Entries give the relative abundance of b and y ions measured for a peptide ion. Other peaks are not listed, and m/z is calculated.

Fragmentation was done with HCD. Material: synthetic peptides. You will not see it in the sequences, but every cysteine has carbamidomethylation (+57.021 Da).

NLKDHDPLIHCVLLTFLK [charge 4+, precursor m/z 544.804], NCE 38
147.11(100) = y1
228.13(26) = b2
260.20(66) = y2
304.66(20) = b5^2
362.17(76) = b6^2
407.27(43) = y3
448.56(14) = b11^3
467.24(9) = b8^2
471.26(16) = b4
481.58(5) = b12^3
508.31(64) = y4
523.79(6) = b9^2
565.82(54) = y9^2
592.31(29) = b10^2
608.32(20) = b5
621.40(53) = y5
650.36(14) = y16^3
672.33(34) = b11^2
677.37(5) = b17^3
678.91(5) = y11^2
688.06(6) = y17^3
721.86(33) = b12^2
723.34(50) = b6
727.43(42) = y12^2
734.48(76) = y6
778.41(28) = b13^2
784.95(7) = y13^2
833.55(23) = y7
834.95(8) = b14^2
885.47(5) = b15^2
933.48(9) = b8
993.58(54) = y8
1046.56(24) = b9
1130.64(33) = y9
1243.72(13) = y10

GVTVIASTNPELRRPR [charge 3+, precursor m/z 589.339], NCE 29
157.10(6) = b2
258.14(15) = b3
272.17(1) = y2
349.23(1) = y5^2
357.21(7) = b4
462.28(1) = y7^2
470.30(2) = b5
519.30(1) = y8^2
541.33(1) = b6
569.83(5) = y9^2
613.34(31) = y10^2
628.37(1) = b7
648.86(87) = y11^2
705.40(100) = y12^2
754.94(23) = y13^2
796.45(2) = b15^2
805.46(27) = y14^2

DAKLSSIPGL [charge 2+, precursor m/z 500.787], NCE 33
132.10(4) = y1
187.07(1) = b2
189.12(3) = y2
286.18(100) = y3
315.17(3) = b3
399.26(1) = y4
428.25(6) = b4
435.24(1) = b9^2
515.28(4) = b5
602.31(9) = b6
715.40(16) = b7
814.50(1) = y8
869.47(1) = b9

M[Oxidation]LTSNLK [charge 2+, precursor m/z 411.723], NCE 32
147.11(50) = y1
260.20(25) = y2
261.13(19) = b2
281.66(4) = y5^2
362.17(1) = b3
374.24(18) = y3
461.27(41) = y4
562.32(100) = y5
675.40(21) = y6

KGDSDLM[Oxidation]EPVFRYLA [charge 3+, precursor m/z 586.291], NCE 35
186.12(1) = b2
203.14(6) = y2
301.15(5) = b3
308.65(3) = b6^2
366.20(1) = y3
382.17(16) = b7^2
388.18(3) = b4
433.25(32) = y7^2
446.69(5) = b8^2
495.22(2) = b9^2
503.21(39) = b5
522.30(10) = y4
616.29(99) = b6
669.37(65) = y5
696.33(14) = b12^2
763.33(24) = b7
768.44(30) = y6
777.87(8) = b13^2
834.41(2) = b14^2
865.49(100) = y7
892.37(23) = b8
994.54(15) = y8
1088.49(1) = b10

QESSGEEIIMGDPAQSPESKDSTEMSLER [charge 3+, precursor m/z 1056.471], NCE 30
175.12(10) = y1
258.11(23) = b2
304.16(3) = y2
345.14(5) = b3
504.28(5) = y4
635.32(10) = y5
747.28(4) = b7
754.85(20) = y13^2
798.36(15) = y14^2
860.36(4) = b8
862.39(5) = y15^2
946.44(100) = y17^2
952.44(17) = y8
1003.95(4) = y18^2
1032.46(27) = y19^2
1067.47(19) = y9
1097.98(27) = y20^2
1154.53(13) = y21^2
1211.07(5) = y22^2
1282.59(5) = y11
1508.69(25) = y13
1595.72(11) = y14

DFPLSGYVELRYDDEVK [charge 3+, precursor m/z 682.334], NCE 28
147.11(10) = y1
246.18(12) = y2
263.10(11) = b2
360.16(5) = b3
375.22(4) = y3
473.24(1) = b4
490.25(5) = y4
519.27(7) = y8^2
605.28(1) = y5
633.32(3) = y10^2
714.85(4) = y11^2
743.36(18) = y12^2
768.34(1) = y6
778.38(2) = b13^2
786.88(100) = y13^2
843.42(40) = y14^2
891.95(82) = y15^2